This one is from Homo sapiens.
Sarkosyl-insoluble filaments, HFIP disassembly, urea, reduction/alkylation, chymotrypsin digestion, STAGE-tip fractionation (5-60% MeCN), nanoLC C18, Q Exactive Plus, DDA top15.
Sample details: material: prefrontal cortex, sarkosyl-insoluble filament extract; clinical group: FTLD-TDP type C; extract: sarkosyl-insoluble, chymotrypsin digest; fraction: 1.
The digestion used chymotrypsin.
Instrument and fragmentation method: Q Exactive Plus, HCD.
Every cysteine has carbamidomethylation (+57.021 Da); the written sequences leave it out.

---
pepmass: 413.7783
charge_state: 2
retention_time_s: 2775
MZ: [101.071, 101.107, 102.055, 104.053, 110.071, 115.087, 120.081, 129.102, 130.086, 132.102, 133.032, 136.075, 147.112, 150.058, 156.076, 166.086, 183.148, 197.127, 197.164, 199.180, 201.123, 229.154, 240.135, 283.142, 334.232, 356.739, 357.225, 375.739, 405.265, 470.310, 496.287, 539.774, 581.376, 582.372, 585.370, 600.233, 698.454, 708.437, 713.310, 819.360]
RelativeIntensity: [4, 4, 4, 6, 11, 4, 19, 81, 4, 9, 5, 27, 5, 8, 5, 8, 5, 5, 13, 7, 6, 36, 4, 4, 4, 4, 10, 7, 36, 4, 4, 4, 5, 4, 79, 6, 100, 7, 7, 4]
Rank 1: KLSRLPL - strong, 95%
Mods: none | Formula: C38H71N11O9 | Precursor mass error: -1.9 ppm | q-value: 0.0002 | Protein's organism: Homo sapiens | Observed mass: 825.542 Da | Stretches of unproven order: S3-L5
Labelled peaks: 101.107: a(1), 132.102: y(1), 201.123: LS internal, 229.154: y(2), 357.225: LSR internal, 405.265: precursor-NH3++, 470.310: LSRL internal, 581.376: b(5)-NH3, 585.370: y(5), 698.454: y(6)